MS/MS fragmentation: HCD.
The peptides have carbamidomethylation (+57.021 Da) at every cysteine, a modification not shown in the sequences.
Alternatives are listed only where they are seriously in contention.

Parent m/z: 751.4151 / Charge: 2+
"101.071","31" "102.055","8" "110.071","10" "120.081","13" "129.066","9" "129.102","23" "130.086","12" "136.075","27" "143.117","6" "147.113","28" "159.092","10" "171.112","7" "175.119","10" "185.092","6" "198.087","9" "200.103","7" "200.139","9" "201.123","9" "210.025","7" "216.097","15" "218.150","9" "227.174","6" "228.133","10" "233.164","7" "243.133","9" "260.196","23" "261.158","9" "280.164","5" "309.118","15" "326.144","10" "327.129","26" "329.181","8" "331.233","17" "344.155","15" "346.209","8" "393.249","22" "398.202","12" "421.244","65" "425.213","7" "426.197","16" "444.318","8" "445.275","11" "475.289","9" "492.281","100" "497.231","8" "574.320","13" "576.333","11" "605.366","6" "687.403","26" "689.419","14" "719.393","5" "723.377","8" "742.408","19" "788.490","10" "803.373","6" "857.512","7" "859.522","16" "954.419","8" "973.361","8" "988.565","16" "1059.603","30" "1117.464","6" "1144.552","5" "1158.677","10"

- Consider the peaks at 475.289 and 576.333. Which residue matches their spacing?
  Difference 101.044, in line with threonine (T) (residue mass 101.048).

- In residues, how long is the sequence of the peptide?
  Its length is 14 residues.

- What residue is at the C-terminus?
  That is lysine (K).

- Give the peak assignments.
  a1 at 101.071, immonium E at 102.055, y1-H2O at 129.102, y1-NH3 at 130.086, y1 at 147.113, b2-H2O at 198.087, b2 at 216.097, y2 at 260.196, b3-H2O at 326.144, b3-NH3 at 327.129, int. SQL at 329.181, b3 at 344.155, b4-H2O at 425.213, b4-NH3 at 426.197, y4 at 475.289, b5-NH3 at 497.231, y5 at 576.333, y6 at 689.419, precursor-H2O(2+) at 742.408, y7 at 788.490, y8 at 859.522, y9 at 988.565, y10 at 1059.603, y11 at 1158.677

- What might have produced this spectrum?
  1. QSQVAEAVLTSQLK, very strong, 99%

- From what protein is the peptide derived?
  Histidine--tRNA ligase, mitochondrial (HARS2, P49590), residues 34 to 47.

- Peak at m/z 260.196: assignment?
  The ion y2 gives the peak at m/z 260.196; it corresponds to the last 2 residues (LK), charge 1+.

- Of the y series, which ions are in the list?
  y1, y2, y4, y5, y6, y7, y8, y9, y10 and y11.